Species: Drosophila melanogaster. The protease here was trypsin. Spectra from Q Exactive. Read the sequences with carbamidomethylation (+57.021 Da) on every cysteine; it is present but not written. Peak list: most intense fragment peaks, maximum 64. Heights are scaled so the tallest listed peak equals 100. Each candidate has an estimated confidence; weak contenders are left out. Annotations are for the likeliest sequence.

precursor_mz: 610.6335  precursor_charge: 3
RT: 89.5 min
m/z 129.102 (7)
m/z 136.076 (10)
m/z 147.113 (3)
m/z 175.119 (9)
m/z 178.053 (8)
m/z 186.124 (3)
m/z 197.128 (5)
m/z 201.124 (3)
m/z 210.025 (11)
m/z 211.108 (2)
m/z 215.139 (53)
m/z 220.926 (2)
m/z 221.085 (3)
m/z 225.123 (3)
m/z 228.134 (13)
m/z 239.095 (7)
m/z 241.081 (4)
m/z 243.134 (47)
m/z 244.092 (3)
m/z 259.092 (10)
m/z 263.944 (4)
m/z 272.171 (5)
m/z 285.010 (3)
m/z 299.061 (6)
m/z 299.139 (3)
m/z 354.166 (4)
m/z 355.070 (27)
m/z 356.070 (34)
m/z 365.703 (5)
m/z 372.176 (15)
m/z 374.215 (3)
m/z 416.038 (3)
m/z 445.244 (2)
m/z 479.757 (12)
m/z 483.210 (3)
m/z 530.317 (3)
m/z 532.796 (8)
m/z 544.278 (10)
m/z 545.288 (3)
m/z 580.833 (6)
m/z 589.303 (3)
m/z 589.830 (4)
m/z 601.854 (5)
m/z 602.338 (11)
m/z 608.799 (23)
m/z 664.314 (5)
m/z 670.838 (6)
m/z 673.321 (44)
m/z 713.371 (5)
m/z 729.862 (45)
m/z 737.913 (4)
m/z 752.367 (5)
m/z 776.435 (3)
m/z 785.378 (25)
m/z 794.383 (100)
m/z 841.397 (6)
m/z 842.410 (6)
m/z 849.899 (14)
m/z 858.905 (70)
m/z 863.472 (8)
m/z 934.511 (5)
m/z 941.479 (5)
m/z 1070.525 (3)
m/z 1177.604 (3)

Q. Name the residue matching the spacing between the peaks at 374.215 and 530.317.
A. A difference of 156.102 is observed; it matches arginine (R), residue mass 156.101.

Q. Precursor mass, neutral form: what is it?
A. Using (m/z − 1.00728) × 3, the mass is 1828.879 Da.

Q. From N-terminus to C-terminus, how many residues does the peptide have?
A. The peptide is 15 residues long.

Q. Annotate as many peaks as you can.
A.
794.38: y13++
858.91: y14++
215.14: a2
243.13: b2
729.86: y12++
673.32: y11++
785.38: y13-H2O++
608.80: y10++
372.18: b3
849.90: y14-H2O++
479.76: y8++
544.28: y9++
259.09: int(EE)
175.12: y1
842.41: y7-NH3
664.31: y11-H2O++
713.37: y6-NH3
941.48: y8-NH3
365.70: y6++
241.08: int(EE-H2O)
354.17: b3-H2O
374.22: y3
1070.53: y9-NH3
530.32: y4
225.12: b2-H2O

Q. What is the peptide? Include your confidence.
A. IEELEEEVEAERQAR 99%

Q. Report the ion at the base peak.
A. That peak, m/z 794.383, is y13++: the last 13 residues (ELEEEVEAERQAR), charge 2+.